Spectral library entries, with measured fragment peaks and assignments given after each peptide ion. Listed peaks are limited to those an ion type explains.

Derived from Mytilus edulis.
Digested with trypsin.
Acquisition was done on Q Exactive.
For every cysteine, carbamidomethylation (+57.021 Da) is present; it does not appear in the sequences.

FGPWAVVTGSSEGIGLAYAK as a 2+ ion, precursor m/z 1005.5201
(143.117 12.0) internal-AV-28
(147.112 10.7) y1
(155.081 7.6) internal-GP
(159.091 17.5) imm W
(171.112 13.6) internal-AV
(217.080 6.7) internal-SE
(218.148 8.8) y2
(284.138 52.3) b3-18
(302.147 7.6) b3
(341.158 12.4) internal-GPW
(355.175 46.7) internal-PWA
(381.210 12.8) y3
(412.197 31.4) internal-GPWA
(452.250 40.7) y4
(454.246 15.1) internal-PWAV
(531.271 28.4) a5
(559.265 49.5) b5
(622.352 72.5) y6
(658.329 49.5) b6
(792.452 41.2) y8
(997.010 11.0) precursor-17^2
(1008.532 13.3) y10
(1095.565 19.0) y11
(1152.589 85.9) y12
(1253.642 94.1) y13
(1352.722 100.0) y14
(1451.761 63.3) y15
(1522.807 36.5) y16
Certainty: 0.99

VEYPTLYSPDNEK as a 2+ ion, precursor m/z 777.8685
(129.102 28.1) y1-18
(130.085 10.5) y1-17
(136.075 83.7) imm Y
(147.112 17.7) y1
(171.112 17.1) internal-PT-28
(181.096 22.0) internal-PT-18
(187.143 4.2) internal-TL-28
(199.107 21.9) internal-PT
(201.123 58.5) a2
(213.086 6.9) internal-PD
(215.138 7.4) internal-TL
(229.117 92.8) b2
(233.127 7.1) internal-YP-28
(258.143 3.3) y2-18
(261.121 7.3) internal-YP
(294.180 16.6) internal-PTL-18
(312.189 10.9) internal-PTL
(327.130 12.3) internal-PDN
(344.158 3.5) internal-YPT-18
(362.168 9.1) internal-YPT
(373.170 8.4) y3-17
(390.197 24.5) y3
(392.181 3.8) b3
(456.170 14.9) internal-PDNE
(475.253 10.2) internal-YPTL
(505.226 4.1) y4
(562.284 6.9) internal-PTLYS
(582.280 21.0) y10^2
(584.263 9.8) y5-18
(585.253 17.2) y5-17
(602.276 100.0) y5
(663.813 6.8) y11^2
(672.284 11.1) y6-17
(689.308 79.7) y6
(834.355 7.2) y7-18
(852.370 75.6) y7
(965.451 41.5) y8
(1066.501 48.6) y9
(1145.538 14.4) y10-18
(1163.554 81.7) y10
Certainty: 0.99

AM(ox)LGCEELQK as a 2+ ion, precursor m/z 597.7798
(84.045 22.8) imm E-18
(84.081 33.7) imm K-17
(86.096 100.0) imm L/I
(101.071 17.4) imm Q
(102.055 11.4) imm E
(129.102 48.4) y1-18
(130.086 19.8) y1-17
(133.042 9.6) imm C(cam)
(147.112 27.4) y1
(155.081 11.5) b2-64
(219.079 29.5) b2
(258.144 9.9) y2-17
(275.169 7.2) y2
(388.253 7.8) y3
(863.389 27.7) y7
(976.475 23.2) y8
Certainty: 0.99

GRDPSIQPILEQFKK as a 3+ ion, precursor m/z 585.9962
(129.102 56.6) y1-18
(130.085 9.5) y1-17
(147.112 15.1) y1
(275.206 10.2) y2
(329.154 21.6) b3
(371.190 12.0) internal-LEQ
(422.273 11.5) y3
(485.244 13.5) a5
(495.229 38.9) b5-18
(501.799 10.4) y8^2
(513.239 100.0) b5
(550.333 11.4) y4
(598.328 66.9) a6
(626.323 82.7) b6
(679.373 17.7) y5
(726.387 19.1) a7
(728.393 14.0) internal-PILEQF
(754.379 75.1) b7
(792.458 55.7) y6
(1002.592 89.4) y8
(1113.630 9.9) y9-17
Certainty: 0.99